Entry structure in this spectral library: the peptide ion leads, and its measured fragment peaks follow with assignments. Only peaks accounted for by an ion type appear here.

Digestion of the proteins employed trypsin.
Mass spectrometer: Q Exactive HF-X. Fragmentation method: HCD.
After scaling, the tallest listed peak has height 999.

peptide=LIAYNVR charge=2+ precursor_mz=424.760
136.078  25 = imm Y; 157.136  14 = int. IA-CO; 158.094  25 = y1-NH3; 175.121  84 = y1; 185.131  12 = int. IA; 186.126  13 = int. NV-CO;
199.183  775 = a2; 207.116  20 = int. AY-CO; 214.123  27 = int. NV; 227.178  173 = b2; 235.111  18 = int. AY; 257.163  17 = y2-NH3;
274.190  14 = y2; 349.155  45 = int. AYN; 371.208  29 = y3-NH3; 388.234  39 = y3; 551.301  140 = y4; 605.314  26 = y5-NH3;
622.338  999 = y5; 735.423  127 = y6
Reliability: 99%

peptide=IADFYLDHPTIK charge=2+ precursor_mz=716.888
110.073  47 = imm H; 120.083  740 = imm F; 129.104  160 = y1-H2O; 130.088  167 = y1-NH3; 136.077  191 = imm Y; 147.115  301 = y1;
157.136  665 = a2; 185.131  608 = b2; 235.110  253 = int. DF-CO; 260.201  94 = y2; 263.106  181 = int. DF; 283.147  75 = int. FY-CO;
300.160  999 = b3; 311.143  106 = int. FY; 334.143  192 = int. ADF; 361.249  99 = y3; 366.181  36 = int. LDH; 392.188  37 = int. YLD;
419.236  273 = a4; 424.226  48 = int. FYL; 426.170  143 = int. DFY; 440.293  102 = y4-H2O; 447.230  158 = b4; 458.303  749 = y4;
493.776  186 = y8 2+; 497.210  112 = int. ADFY; 539.256  60 = int. DFYL; 567.312  242 = y9 2+; 577.352  224 = y5-H2O; 582.300  124 = a5;
595.365  517 = y5; 610.297  111 = b5; 615.822  56 = y10-H2O 2+; 624.824  293 = y10 2+; 660.343  309 = y11 2+; 707.877  79 = prec-H2O 2+;
710.394  422 = y6; 805.468  58 = y7-H2O; 823.478  690 = y7; 947.477  45 = a8; 969.512  35 = y8-NH3; 975.463  97 = b8;
986.543  814 = y8; 1133.618  282 = y9; 1173.564  69 = b10; 1248.640  494 = y10; 1286.666  41 = b11; 1319.682  217 = y11
Reliability: 99%